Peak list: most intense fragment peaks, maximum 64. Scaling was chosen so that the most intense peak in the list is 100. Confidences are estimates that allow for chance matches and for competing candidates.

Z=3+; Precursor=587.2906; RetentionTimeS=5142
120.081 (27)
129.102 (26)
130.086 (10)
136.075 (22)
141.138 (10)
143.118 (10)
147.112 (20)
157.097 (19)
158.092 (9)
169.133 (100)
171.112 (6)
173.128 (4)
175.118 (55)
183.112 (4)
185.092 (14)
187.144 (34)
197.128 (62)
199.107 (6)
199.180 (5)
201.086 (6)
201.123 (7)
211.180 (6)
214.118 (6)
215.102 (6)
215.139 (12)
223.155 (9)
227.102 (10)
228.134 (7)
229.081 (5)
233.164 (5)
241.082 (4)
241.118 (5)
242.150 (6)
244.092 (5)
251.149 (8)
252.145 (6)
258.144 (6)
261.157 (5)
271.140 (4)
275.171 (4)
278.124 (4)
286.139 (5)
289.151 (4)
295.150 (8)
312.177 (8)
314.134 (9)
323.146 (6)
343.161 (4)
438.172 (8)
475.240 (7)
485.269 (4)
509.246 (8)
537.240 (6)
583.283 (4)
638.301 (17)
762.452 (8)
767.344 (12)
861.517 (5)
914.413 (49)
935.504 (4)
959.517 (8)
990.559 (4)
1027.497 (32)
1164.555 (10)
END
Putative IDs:
#1 [Delta:H(2)C(2)]-VAVDGQHLFEYYHR (0.85)
Monoisotopic mass: 1758.8478 Da
Bond coverage: 9 of 13
Protein: Galectin-9 (LGALS9, O00182)
Residues: 319-332
Organism: Homo sapiens
Order not shown by the fragments: V1-A2, V3-Q6
Assigned peaks: 169.133 [a2], 197.128 [b2], 175.118 [y1], 914.413 [y6], 1027.497 [y7], 120.081 [imm(F)], 136.075 [imm(Y)], 638.301 [y4], 767.344 [y5], 143.118 [int. AV-CO], 1164.555 [y8], 223.155 [int. HL-CO], 158.092 [y1-NH3], 438.172 [int. DGQH], 295.150 [y2-NH3], 251.149 [int. HL], 312.177 [y2], 475.240 [y3], 215.102 [int. VD], 171.112 [int. AV], 323.146 [int. GQH], 286.139 [int. AVD], 233.164 [int. LF-CO], 261.157 [int. LF], 343.161 [int. AVDG]

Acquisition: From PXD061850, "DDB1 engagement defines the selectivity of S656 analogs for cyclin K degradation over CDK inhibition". The sample was prepared from Homo sapiens. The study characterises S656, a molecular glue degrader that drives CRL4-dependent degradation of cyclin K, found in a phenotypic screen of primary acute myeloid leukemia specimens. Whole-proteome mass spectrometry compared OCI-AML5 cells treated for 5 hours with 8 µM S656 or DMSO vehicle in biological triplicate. The sample: strain: OCI-AML5; material: cells. Proteins were digested with trypsin. Measured on Q Exactive HF (HCD).